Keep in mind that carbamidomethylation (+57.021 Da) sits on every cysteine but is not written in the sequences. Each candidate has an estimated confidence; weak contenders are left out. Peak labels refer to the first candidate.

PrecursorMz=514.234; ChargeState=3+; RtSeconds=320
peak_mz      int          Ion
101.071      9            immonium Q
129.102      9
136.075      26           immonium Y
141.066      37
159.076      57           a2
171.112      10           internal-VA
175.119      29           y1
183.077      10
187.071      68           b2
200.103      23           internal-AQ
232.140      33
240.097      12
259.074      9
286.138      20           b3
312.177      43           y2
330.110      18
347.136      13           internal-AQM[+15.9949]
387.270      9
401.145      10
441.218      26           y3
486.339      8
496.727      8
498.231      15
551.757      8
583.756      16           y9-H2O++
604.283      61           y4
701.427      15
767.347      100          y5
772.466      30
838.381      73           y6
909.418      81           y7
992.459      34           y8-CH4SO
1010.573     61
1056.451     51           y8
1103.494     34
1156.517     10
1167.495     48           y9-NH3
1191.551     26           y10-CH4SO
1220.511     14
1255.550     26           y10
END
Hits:
1) GEVAQM[+15.9949]AAYYEHR [0.99]
Modified residues: oxidation on M6
Elemental formula: C66H97N19O22S
Theoretical neutral mass: 1539.6776 Da
Explained intensity: 71%
Cleavages seen: 10 of 12
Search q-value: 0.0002
Observed mass: 1539.680 Da

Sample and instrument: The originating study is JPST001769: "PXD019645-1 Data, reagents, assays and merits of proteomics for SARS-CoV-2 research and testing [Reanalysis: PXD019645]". Digestion protease: trypsin. Analysis was carried out on Orbitrap Fusion Lumos.